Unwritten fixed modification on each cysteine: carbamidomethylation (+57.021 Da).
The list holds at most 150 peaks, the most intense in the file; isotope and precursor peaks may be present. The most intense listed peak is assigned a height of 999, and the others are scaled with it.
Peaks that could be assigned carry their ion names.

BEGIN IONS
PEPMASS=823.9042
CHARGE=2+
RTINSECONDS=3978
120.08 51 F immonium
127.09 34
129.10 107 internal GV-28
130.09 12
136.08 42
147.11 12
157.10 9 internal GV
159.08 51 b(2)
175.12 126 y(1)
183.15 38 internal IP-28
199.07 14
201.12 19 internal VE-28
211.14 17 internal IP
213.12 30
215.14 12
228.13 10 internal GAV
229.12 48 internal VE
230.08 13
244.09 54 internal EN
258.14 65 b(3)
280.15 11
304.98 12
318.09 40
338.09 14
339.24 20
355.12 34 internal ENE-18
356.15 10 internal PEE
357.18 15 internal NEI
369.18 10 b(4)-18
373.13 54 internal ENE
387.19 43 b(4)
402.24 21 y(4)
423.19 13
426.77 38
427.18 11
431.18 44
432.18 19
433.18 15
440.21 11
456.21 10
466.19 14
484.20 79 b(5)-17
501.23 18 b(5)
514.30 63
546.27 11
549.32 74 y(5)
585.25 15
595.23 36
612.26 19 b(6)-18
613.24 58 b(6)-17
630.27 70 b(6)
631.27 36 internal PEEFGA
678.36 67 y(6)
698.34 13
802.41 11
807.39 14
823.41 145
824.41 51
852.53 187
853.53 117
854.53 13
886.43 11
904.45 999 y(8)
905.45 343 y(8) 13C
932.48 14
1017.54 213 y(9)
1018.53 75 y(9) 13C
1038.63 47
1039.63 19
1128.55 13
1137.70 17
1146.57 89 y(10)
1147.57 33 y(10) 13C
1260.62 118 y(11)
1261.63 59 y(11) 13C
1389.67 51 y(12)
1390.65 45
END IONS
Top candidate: TGVENEIPEEFGAVR
Estimated probability: 99%
Monoisotopic mass: 1645.7948 Da | Error: -0.6 ppm | Matched intensity: 71% | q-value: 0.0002 | From protein: Echinoderm microtubule-associated protein-like 2 (DPMN_101980, A0A9D4LKE9) | Residues: 502-516 | Organism: Dreissena polymorpha | Stretches of unproven order: T1-G2, P8-E9, G12-V14

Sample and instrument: Sampled organism(s): Dreissena polymorpha. The digestion used trypsin. Instrument for these spectra: Q Exactive HF.